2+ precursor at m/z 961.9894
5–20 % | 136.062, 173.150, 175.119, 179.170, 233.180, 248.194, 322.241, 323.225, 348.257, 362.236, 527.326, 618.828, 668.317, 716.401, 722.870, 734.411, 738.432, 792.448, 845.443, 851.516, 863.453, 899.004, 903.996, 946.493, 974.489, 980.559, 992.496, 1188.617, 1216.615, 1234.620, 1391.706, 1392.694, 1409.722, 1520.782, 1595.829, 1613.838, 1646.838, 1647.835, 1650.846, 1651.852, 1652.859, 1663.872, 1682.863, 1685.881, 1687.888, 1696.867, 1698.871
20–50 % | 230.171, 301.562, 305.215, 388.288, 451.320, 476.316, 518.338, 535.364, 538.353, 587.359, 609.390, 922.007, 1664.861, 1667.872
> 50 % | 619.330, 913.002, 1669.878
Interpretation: (tmtpro)-GRS(ph)EEELEASK(tmtpro) [firm, 99%]
Molecular formula: C65[13C]14H134N17[15N]4O31P
Bonds covered: 8 of 10
Observed mass: 1921.964 Da
Order taken from the database: S3-E5
Ions assigned: 913.002 precursor-H3PO4^2, 305.215 whole tag, 451.320 y1, 609.390 y3, 538.353 y2, 518.338 b2, 587.359 b3-H3PO4, 1216.615 b8-H3PO4, 974.489 b6-H3PO4, 716.401 b4-H3PO4, 845.443 b5-H3PO4, 738.432 y4, 851.516 y5, 980.559 y6, 362.236 b1

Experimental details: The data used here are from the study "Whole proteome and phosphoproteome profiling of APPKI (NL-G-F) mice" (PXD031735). The material is from Mus musculus. The sample: material: brain. Enzyme used for proteolysis: trypsin. The mass spectrometer used was Q Exactive HF, with HCD as the fragmentation method.